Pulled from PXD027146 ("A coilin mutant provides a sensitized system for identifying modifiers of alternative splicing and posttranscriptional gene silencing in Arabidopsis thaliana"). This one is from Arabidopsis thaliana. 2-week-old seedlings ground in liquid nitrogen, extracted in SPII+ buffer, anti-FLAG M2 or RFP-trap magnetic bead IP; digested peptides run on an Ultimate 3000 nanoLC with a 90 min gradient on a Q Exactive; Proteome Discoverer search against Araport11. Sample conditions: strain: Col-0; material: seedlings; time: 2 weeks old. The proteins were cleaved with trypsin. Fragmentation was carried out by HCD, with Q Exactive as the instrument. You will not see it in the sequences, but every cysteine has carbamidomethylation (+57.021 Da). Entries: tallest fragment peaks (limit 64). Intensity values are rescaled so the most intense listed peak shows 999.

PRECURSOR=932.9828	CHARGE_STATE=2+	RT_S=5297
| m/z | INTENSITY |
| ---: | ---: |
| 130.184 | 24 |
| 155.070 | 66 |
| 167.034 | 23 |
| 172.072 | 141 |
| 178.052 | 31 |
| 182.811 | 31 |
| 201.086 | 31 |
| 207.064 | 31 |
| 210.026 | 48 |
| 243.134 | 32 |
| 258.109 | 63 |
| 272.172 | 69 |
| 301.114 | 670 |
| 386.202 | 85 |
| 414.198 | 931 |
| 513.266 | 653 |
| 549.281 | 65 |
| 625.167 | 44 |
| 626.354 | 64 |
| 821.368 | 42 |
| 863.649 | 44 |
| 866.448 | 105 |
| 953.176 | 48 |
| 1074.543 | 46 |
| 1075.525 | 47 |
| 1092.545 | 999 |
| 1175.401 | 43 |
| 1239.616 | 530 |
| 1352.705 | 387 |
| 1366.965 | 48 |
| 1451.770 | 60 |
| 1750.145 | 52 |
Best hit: (+43.01)-GAELVLFPEGFIGGYPR (90%)
Modified residues: carbamylation on the N-terminus; Calculated monoisotopic mass: 1863.9519 Da; Share of listed intensity explained: 88%; Measured neutral mass: 1863.951 Da
Matched peaks:
* 272.17 = y2
* 549.28 = y5
* 866.45 = y8
* 1092.55 = y10
* 1239.62 = y11
* 1352.71 = y12
* 1451.77 = y13
* 172.07 = b2
* 301.11 = b3
* 414.20 = b4
* 513.27 = b5
* 626.35 = b6
* 1074.54 = y10-H2O
* 1075.53 = y10-NH3
* 386.20 = a4
* 201.09 = internal AE
* 243.13 = internal EL